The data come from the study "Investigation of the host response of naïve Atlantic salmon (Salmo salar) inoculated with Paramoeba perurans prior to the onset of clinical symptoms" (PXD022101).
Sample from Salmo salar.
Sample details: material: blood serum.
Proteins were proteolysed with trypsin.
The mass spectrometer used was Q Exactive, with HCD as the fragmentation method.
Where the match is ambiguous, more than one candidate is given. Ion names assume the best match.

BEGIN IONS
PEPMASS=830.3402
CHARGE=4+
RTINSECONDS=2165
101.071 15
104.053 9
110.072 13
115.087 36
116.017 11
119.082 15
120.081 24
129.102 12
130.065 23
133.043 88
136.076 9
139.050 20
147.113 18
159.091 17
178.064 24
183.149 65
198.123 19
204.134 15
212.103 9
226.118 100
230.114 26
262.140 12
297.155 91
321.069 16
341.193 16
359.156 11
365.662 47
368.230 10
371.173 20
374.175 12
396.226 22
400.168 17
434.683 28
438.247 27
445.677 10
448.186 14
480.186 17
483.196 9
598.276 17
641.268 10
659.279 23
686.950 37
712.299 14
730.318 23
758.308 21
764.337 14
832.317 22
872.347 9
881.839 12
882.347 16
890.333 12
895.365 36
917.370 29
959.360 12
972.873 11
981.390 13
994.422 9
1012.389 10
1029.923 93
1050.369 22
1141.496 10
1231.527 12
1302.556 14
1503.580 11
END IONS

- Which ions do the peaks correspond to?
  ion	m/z
y1+ +K	147.113
y2+ +G	204.134
y3+ +H	341.193
y4+ +P	438.247
y5+ +C(+57.02)	598.276
y6+ +C(+57.02)	758.308
y7+ +H	895.365
y7++	448.186
y8+ +V	994.422
y9+ +F	1141.496
y12+ +C(+57.02)SD	1503.580
y13++ +C(+57.02)	832.317
y14++ +V	881.839
y15++ +A	917.370
y16++ +Q	981.390
y17++ +P	1029.923
y17+++	686.950
b2+ +TQ	230.114
b3+ +E	359.156
b6+ +GGW	659.279
b7+ +A	730.318
b8+ +C(+57.02)	890.333
b9+ +C(+57.02)	1050.369
y1-H2O+	129.102
y16-NH3++	972.873
b2-H2O+	212.103
b6-H2O+	641.268
b7-H2O+	712.299
b8-H2O+	872.347
internal PQ-CO	198.123
internal PQ	226.118
internal PQA	297.155
internal C(+57.02)C(+57.02)	321.069
internal C(+57.02)PL	371.173
internal PQAV	396.226
imm. Q	101.071
imm. H	110.072
imm. F	120.081
imm. C(cam)	133.043
imm. W	159.091
y14++ isotope	882.347

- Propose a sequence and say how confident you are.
  - TQEGGWAC(+57.02)C(+57.02)PLPQAVC(+57.02)C(+57.02)SDFVHC(+57.02)C(+57.02)PHGK (99%)